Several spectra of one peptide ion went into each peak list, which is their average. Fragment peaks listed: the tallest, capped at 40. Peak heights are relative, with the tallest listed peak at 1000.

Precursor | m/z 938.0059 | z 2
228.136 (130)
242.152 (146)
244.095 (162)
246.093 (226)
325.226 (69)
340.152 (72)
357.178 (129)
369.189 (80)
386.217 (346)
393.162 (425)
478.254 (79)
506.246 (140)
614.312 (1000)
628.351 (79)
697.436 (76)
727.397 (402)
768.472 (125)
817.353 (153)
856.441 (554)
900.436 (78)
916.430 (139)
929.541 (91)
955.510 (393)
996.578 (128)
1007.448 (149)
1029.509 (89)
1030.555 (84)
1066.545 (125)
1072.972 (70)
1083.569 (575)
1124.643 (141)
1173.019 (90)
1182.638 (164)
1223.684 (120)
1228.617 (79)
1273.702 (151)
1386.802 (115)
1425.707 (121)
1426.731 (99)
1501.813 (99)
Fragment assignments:
mz,ion
228.136,y2-H2O
246.093,b2
325.226,int(PVK)
357.178,y3-NH3
393.162,b3
478.254,a4
506.246,b4
628.351,b12-H2O++
929.541,b8
1273.702,b12
1386.802,b13
1501.813,b14
Likeliest peptide: MNFLPVKVTATAIDQVQ
Est. probability: 99%
Modified residues: none | Backbone bonds with an ion: 7 of 16

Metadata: Taxon: Escherichia coli. How were the ions fragmented? By HCD.